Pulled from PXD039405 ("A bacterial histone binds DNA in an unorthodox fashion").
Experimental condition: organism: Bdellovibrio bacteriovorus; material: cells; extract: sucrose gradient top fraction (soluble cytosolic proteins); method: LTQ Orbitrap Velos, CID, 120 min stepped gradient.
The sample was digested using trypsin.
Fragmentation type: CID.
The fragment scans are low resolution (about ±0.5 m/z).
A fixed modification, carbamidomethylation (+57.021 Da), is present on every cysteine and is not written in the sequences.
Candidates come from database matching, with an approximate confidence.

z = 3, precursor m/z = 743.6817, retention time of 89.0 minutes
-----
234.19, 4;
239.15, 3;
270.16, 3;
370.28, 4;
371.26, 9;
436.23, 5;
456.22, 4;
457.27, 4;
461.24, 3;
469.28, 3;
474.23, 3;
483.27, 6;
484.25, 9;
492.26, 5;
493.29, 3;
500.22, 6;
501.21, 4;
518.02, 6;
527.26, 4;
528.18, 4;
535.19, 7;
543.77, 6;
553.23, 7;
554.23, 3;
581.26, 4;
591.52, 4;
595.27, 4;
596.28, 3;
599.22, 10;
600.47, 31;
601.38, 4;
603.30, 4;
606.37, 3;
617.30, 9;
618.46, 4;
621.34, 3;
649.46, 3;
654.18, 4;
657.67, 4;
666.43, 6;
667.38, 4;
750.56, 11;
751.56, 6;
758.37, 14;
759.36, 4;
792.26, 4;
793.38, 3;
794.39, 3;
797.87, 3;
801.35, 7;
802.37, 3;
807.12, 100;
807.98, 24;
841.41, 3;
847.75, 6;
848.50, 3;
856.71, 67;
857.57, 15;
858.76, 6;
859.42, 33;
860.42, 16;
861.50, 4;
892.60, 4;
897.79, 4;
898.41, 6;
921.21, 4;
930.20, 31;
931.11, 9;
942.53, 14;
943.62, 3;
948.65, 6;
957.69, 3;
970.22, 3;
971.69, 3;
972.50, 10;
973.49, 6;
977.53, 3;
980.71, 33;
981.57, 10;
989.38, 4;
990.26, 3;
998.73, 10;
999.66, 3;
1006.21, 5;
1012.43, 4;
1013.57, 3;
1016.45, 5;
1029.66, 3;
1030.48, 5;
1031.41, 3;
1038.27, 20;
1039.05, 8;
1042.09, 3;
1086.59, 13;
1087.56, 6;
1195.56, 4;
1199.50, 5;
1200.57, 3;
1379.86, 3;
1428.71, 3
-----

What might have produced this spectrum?
GPDTM(+15.99)VIAGGDLNITHEEESK (prob. 99%)

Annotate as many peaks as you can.
y2 +SK	234.19
y4 +EE	492.26
y5 +E	621.34
y6 +H	758.37
y7 +T	859.42
y8 +I	972.50
y9 +N	1086.59
y10^2 +L	600.47
y13 +GGD	1428.71
y14^2 +A	750.56
y15^2 +I	807.12
y16^2 +V	856.71
y17^2 +M(+15.99)	930.20
y18^2 +T	980.71
y19^2 +D	1038.27
b3 +GPD	270.16
b4 +T	371.26
b6 +M(+15.99)V	617.30
b8 +IA	801.35
b11 +GGD	1030.48
b19^2	998.73
b20^2 +S	1042.09
y4-H2O	474.23
y5-H2O	603.30
b5-H2O	500.22
b6-H2O	599.22
b11-H2O	1012.43
b6 iso1	618.46
y6 iso1	759.36
b8 iso1	802.37
y7 iso1	860.42
y8 iso1	973.49
b11-H2O iso1	1013.57
b11 iso1	1031.41
y9 iso1	1087.56

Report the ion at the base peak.
The ion at m/z 807.12 is y15^2, corresponding to the last 15 residues (IAGGDLNITHEEESK), charge 2+.

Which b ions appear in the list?
b3, b4, b6, b8, b11, b19 and b20.

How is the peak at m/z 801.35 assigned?
m/z 801.35 corresponds to b8, i.e. the first 8 residues (GPDTMVIA), charge 1+.